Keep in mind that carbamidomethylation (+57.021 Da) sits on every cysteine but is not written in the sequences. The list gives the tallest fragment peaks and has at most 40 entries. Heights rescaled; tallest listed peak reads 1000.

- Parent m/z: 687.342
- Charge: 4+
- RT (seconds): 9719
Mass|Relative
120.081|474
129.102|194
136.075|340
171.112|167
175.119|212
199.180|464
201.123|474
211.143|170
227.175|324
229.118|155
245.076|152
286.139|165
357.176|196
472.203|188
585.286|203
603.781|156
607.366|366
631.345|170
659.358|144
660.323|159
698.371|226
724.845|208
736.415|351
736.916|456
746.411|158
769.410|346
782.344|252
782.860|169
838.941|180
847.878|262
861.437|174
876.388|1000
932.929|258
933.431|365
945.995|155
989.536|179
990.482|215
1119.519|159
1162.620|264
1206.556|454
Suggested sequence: DLQDIIAILGMDELSEEDKNTVER
Probability correct: 0.99
PTMs: none
Monoisotopic mass: 2745.3379 Da
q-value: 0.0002
Fragment annotation:
171.11 int. LG
175.12 y1
199.18 int. II-CO
201.12 a2
227.18 int. II
229.12 b2
245.08 int. DE
357.18 b3
472.20 b4
585.29 b5
603.78 y10²⁺
660.32 y11²⁺
698.37 b6
724.85 y12²⁺
746.41 y6
769.41 b7
847.88 y14²⁺
861.44 y7
876.39 y15²⁺
932.93 y16²⁺
933.43 y16²⁺ M+1
990.48 y8
1119.52 y9
1206.56 y10

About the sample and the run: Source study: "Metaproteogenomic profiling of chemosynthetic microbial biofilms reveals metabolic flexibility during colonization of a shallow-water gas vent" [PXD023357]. Experimental condition: organism: microbial mat metagenome (Epsilon- and Gammaproteobacteria); material: filamentous microbial biofilm; setting: shallow-water marine gas vent, about 3 m depth; extract: total protein, Laemmli buffer and urea, in-gel trypsin digest; method: label-free nanoLC-MS/MS, C18, Q Exactive HF, data-dependent acquisition. Digested with trypsin.